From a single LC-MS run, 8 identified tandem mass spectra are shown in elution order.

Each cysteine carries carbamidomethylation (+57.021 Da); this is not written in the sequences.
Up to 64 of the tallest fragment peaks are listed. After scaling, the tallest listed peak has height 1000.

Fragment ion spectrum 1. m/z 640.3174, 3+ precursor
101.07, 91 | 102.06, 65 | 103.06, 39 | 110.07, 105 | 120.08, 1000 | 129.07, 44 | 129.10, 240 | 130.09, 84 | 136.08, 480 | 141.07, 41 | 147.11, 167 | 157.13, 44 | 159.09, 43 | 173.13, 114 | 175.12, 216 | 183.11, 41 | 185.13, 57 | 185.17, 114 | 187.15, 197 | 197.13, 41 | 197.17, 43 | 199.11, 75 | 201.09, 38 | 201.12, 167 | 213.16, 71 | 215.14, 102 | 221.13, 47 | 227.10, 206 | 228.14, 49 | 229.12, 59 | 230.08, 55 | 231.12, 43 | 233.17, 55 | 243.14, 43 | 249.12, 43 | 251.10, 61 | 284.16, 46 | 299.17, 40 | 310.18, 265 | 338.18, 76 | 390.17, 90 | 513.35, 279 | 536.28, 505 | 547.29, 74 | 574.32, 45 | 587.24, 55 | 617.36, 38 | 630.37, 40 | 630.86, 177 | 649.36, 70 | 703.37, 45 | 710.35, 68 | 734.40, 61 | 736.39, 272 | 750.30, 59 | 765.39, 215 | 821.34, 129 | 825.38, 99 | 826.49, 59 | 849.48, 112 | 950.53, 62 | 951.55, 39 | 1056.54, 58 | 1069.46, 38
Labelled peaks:
| m/z | ion |
|---|---|
| 102.06 | immonium E |
| 120.08 | immonium F |
| 129.10 | y1-H2O |
| 130.09 | y1-NH3 |
| 136.08 | immonium Y |
| 147.11 | y1 |
| 173.13 | int. IS-CO |
| 183.11 | int. IS-H2O |
| 187.15 | int. TI-CO |
| 197.13 | int. TI-H2O |
| 199.11 | int. PE-CO |
| 201.12 | int. IS |
| 215.14 | int. TI |
| 221.13 | int. FT-CO |
| 227.10 | int. PE |
| 230.08 | b2 |
| 231.12 | int. FT-H2O |
| 249.12 | int. FT |
| 310.18 | y2 |
| 390.17 | int. PEY |
| 536.28 | y4 |
| 587.24 | b5 |
| 649.36 | y5 |
| 736.39 | y6 |
| 750.30 | b6 |
| 821.34 | b7 |
| 849.48 | y7 |
| 950.53 | y8 |
| 1069.46 | b9 |
Proposed sequence: DNNKDYAFTISLPEYK as its M+1 isotope - 0.99

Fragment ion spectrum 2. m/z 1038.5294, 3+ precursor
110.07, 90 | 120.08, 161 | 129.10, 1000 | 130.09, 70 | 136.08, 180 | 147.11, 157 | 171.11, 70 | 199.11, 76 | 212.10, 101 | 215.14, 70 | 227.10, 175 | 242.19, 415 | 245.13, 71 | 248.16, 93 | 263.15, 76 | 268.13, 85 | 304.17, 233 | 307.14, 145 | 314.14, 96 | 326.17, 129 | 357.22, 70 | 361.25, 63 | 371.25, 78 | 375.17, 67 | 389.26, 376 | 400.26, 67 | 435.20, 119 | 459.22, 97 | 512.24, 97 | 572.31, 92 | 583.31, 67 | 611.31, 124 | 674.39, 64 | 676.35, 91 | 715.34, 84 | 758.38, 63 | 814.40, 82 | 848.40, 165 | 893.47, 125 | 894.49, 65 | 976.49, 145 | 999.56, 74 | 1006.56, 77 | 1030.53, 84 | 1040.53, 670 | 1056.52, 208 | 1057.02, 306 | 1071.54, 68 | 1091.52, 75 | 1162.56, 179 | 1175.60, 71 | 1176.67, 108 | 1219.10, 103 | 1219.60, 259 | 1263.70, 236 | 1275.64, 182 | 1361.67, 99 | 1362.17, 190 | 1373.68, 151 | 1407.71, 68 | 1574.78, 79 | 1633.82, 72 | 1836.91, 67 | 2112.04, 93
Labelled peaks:
| m/z | ion |
|---|---|
| 120.08 | immonium F |
| 129.10 | y1-H2O |
| 130.09 | y1-NH3 |
| 136.08 | immonium Y |
| 147.11 | y1 |
| 242.19 | b2 |
| 307.14 | y2 |
| 314.14 | int. SPE |
| 326.17 | int. PEV |
| 371.25 | b3-H2O |
| 375.17 | int. PNY |
| 389.26 | b3 |
| 435.20 | y4 |
| 512.24 | int. PTSPE |
| 611.31 | int. PTSPEV |
| 674.39 | b6 |
| 676.35 | y6 |
| 848.40 | y8 |
| 976.49 | y9 |
| 999.56 | b9 |
| 1056.52 | y19²⁺ |
| 1057.02 | y19²⁺ 13C |
| 1091.52 | y10 |
| 1162.56 | y11 |
| 1219.10 | y22²⁺ |
| 1219.60 | y22²⁺ 13C |
| 1275.64 | y12 |
| 1361.67 | y25²⁺ |
| 1362.17 | y25²⁺ 13C |
| 1574.78 | y15 |
Proposed sequence: LKFPTSPEVPNYYGEILADKGDIQGACK as its M+3 isotope - 0.90 / LKFPTSPEVPN[+0.9840]YYGEILADKGDIQGACK as its M+2 isotope - 0.10

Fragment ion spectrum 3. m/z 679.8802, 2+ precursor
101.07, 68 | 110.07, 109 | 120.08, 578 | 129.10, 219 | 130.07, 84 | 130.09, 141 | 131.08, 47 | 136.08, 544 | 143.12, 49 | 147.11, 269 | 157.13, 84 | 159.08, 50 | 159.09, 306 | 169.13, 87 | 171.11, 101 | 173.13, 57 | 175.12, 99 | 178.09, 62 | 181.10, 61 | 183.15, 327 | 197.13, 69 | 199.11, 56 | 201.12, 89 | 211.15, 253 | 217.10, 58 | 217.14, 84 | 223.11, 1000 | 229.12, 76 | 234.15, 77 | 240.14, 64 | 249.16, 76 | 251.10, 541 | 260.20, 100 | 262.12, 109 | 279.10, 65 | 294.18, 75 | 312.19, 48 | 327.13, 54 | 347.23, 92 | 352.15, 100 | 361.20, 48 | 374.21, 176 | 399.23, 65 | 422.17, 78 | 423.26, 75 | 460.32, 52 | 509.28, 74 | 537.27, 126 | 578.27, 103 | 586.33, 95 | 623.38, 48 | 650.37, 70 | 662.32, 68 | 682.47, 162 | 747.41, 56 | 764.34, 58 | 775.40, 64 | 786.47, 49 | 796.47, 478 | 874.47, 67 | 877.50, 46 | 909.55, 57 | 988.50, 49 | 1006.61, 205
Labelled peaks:
| m/z | ion |
|---|---|
| 129.10 | y1-H2O |
| 130.09 | y1-NH3 |
| 136.08 | immonium Y |
| 147.11 | y1 |
| 171.11 | int. TP-CO |
| 181.10 | int. TP-H2O |
| 183.15 | int. PL-CO |
| 199.11 | int. TP |
| 211.15 | int. PL |
| 223.11 | a2 |
| 251.10 | b2 |
| 260.20 | y2 |
| 294.18 | int. TPL-H2O |
| 312.19 | int. TPL |
| 327.13 | int. YY |
| 352.15 | b3 |
| 374.21 | int. PLY |
| 423.26 | y3 |
| 537.27 | int. PLYY |
| 586.33 | y4 |
| 747.41 | int. PLPLYY |
| 796.47 | y6 |
| 909.55 | y7 |
| 1006.61 | y8 |
Proposed sequence: SYTPLPLYYLK as its M+1 isotope - 0.99

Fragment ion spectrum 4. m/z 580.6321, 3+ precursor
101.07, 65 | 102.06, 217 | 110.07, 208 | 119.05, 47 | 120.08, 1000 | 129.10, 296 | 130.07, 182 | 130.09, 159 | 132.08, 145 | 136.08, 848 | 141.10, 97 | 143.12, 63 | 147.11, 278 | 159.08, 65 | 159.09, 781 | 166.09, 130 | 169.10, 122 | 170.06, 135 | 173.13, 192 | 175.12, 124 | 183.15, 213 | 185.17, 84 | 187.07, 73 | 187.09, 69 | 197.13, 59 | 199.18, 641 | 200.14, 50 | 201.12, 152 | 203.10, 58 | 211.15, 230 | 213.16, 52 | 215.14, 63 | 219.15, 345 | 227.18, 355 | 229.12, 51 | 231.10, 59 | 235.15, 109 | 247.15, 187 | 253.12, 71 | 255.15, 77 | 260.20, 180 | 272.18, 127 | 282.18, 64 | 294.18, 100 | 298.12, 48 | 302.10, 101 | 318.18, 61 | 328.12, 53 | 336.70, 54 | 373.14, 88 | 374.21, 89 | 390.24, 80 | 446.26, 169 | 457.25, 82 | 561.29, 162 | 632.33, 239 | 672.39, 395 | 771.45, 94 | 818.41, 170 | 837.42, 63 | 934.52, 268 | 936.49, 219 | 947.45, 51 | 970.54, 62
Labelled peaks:
| m/z | ion |
|---|---|
| 102.06 | immonium E |
| 120.08 | immonium F |
| 129.10 | y1-H2O |
| 130.09 | y1-NH3 |
| 136.08 | immonium Y |
| 141.10 | int. AP-CO |
| 147.11 | y1 |
| 159.08 | int. AD-CO |
| 159.09 | immonium W |
| 169.10 | int. AP |
| 183.15 | int. PL-CO |
| 187.07 | int. AD |
| 203.10 | int. TE-CO |
| 211.15 | int. PL |
| 219.15 | a2 |
| 231.10 | int. TE |
| 247.15 | b2 |
| 260.20 | y2 |
| 282.18 | int. APL |
| 302.10 | int. DGE |
| 318.18 | b3 |
| 373.14 | int. ADGE |
| 374.21 | int. PLY |
| 446.26 | y4 |
| 561.29 | y5 |
| 632.33 | y6 |
| 818.41 | y7 |
| 947.45 | y8 |
Proposed sequence: FVAPLYTEWADGEIK as its M+1 isotope - 0.99

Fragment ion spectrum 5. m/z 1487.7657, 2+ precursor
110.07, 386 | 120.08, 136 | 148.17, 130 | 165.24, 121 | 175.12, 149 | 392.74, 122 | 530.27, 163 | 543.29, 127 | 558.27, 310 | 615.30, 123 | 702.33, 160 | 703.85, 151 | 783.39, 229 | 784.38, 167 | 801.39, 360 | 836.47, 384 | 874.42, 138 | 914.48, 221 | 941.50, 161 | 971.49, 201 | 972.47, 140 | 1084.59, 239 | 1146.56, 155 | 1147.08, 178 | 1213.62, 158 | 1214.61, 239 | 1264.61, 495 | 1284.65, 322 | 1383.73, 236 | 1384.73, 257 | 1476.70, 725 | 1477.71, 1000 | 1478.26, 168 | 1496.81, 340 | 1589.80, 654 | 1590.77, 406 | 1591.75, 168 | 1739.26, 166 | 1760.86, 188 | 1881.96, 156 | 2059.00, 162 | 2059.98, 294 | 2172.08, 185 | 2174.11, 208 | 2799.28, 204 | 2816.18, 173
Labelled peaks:
| m/z | ion |
|---|---|
| 110.07 | immonium H |
| 175.12 | y1 |
| 530.27 | a5 |
| 558.27 | b5 |
| 702.33 | b7 |
| 783.39 | b8-H2O |
| 801.39 | b8 |
| 914.48 | b9 |
| 971.49 | b10 |
| 1084.59 | b11 |
| 1213.62 | b12 |
| 1264.61 | y11 |
| 1284.65 | b13 |
| 1383.73 | b14 |
| 1384.73 | b14 13C |
| 1476.70 | y13 |
| 1477.71 | y13 13C |
| 1478.26 | p-NH3²⁺ |
| 1496.81 | b15 |
| 1589.80 | y14 |
| 2059.00 | y19 |
| 2172.08 | y20 |
Proposed sequence: YGSLHGSVLGLEAVLPDGTVYNSMHSLR as its M+2 isotope - 0.90

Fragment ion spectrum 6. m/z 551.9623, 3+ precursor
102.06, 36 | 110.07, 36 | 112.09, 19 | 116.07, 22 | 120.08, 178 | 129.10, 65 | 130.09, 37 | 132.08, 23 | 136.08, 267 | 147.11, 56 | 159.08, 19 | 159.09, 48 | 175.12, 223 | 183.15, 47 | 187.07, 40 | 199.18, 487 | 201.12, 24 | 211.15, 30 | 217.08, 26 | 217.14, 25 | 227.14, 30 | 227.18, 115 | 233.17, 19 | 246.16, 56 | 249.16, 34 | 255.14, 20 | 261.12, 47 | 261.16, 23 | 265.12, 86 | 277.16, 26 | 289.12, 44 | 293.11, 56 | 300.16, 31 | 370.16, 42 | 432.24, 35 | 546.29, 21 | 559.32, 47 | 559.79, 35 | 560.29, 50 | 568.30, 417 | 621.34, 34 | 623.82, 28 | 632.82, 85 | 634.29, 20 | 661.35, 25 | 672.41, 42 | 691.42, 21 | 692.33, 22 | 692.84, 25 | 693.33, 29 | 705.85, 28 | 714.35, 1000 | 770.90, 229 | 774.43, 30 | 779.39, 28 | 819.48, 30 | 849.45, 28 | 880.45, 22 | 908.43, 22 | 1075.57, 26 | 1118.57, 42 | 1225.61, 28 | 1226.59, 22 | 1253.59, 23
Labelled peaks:
| m/z | ion |
|---|---|
| 102.06 | immonium E |
| 112.09 | immonium R-NH3 |
| 136.08 | immonium Y |
| 159.09 | immonium W |
| 175.12 | y1 |
| 183.15 | int. PL-CO |
| 199.18 | a2 |
| 211.15 | int. PL |
| 227.18 | b2 |
| 249.16 | int. IY-CO |
| 265.12 | int. LE[+21.9819] |
| 277.16 | int. IY |
| 293.11 | int. YE |
| 432.24 | y3 |
| 546.29 | p-NH3³⁺ |
| 559.79 | y9-NH3²⁺ |
| 560.29 | y4 |
| 568.30 | y9²⁺ |
| 623.82 | y10-H2O²⁺ |
| 632.82 | y10²⁺ |
| 661.35 | y5 |
| 705.85 | y11-NH3²⁺ |
| 714.35 | y11²⁺ |
| 770.90 | y12²⁺ |
| 774.43 | y6 |
| 880.45 | b7 |
| 908.43 | y7-NH3 |
| 1118.57 | y9-NH3 |
Proposed sequence: IIYEPLELTQAWR with a sodium ion in place of a proton (+21.982 Da); the site is not settled - 0.90

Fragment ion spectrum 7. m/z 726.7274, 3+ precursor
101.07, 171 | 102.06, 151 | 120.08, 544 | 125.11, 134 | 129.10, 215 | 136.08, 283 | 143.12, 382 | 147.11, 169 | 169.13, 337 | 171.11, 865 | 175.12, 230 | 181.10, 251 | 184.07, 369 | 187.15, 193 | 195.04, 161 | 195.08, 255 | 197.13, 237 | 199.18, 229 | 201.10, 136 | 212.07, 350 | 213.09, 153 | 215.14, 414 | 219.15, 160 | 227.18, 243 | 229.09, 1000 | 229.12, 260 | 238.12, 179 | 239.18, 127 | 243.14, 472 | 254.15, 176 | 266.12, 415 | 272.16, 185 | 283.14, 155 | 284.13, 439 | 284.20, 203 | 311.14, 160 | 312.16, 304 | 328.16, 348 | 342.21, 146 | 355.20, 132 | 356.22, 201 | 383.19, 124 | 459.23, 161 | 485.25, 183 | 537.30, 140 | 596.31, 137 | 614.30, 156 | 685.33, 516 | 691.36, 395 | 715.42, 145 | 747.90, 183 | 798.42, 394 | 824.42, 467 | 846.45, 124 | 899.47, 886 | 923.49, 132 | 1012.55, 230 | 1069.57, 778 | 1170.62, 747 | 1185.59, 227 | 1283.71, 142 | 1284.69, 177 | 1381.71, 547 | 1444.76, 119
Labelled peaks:
| m/z | ion |
|---|---|
| 102.06 | immonium E |
| 120.08 | immonium F |
| 129.10 | y1-H2O |
| 147.11 | y1 |
| 201.10 | a2 |
| 212.07 | b2-NH3 |
| 229.09 | b2 |
| 254.15 | int. VTA-H2O |
| 272.16 | int. VTA |
| 311.14 | b3-NH3 |
| 312.16 | int. PVD |
| 328.16 | b3 |
| 342.21 | int. VEL |
| 356.22 | int. ELI |
| 459.23 | int. PVDF |
| 537.30 | y4 |
| 691.36 | y12²⁺ |
| 747.90 | y13²⁺ |
| 824.42 | y7 |
| 923.49 | y8 |
| 1185.59 | y10 |
| 1381.71 | y12 |
Proposed sequence: NNVELILPVDFVTADKFDK as its M+1 isotope - 0.99

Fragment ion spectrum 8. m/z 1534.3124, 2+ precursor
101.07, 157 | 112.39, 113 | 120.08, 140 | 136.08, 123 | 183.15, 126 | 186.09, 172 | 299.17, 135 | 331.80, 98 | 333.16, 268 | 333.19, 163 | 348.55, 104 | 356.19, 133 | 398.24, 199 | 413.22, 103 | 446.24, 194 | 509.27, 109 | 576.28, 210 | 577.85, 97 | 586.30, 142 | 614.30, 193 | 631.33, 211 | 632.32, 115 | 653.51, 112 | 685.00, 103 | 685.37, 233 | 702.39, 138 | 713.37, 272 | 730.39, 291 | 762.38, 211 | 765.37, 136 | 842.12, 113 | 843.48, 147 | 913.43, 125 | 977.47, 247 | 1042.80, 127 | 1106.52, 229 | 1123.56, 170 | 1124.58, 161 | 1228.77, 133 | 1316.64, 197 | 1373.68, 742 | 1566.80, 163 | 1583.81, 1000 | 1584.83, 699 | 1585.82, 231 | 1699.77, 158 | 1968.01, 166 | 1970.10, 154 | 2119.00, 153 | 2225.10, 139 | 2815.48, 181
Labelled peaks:
| m/z | ion |
|---|---|
| 101.07 | immonium Q |
| 120.08 | immonium F |
| 186.09 | int. GQ |
| 299.17 | int. GQL |
| 333.16 | b3 |
| 333.19 | y2 |
| 356.19 | int. QLN |
| 398.24 | int. LNAV |
| 413.22 | int. GQLN |
| 446.24 | b4 |
| 576.28 | y4 |
| 614.30 | b6-NH3 |
| 631.33 | b6 |
| 702.39 | a7 |
| 713.37 | b7-NH3 |
| 730.39 | b7 |
| 762.38 | y6 |
| 843.48 | b8 |
| 977.47 | y8 |
| 1106.52 | y9 |
| 1316.64 | y11 |
| 1373.68 | y12 |
| 1566.80 | y14-NH3 |
| 1583.81 | y14 |
| 1968.01 | y18 |
Proposed sequence: FGQLNAVIANAGVLDPIGPIENTSVDQWK as its M+1 isotope - 0.95

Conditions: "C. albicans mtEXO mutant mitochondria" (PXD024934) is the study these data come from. Organism(s): Candida albicans. The study examines how loss of the main mitochondrial RNA-degrading complex (mtEXO) changes the mitochondrial proteome of Candida albicans. Proteins from mitochondria isolated from mutant and control strains were compared by LC-MS/MS. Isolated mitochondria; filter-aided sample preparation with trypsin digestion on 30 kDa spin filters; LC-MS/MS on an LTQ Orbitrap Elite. The proteins had been digested by trypsin. Fragmentation by HCD; spectra measured on LTQ Orbitrap Elite.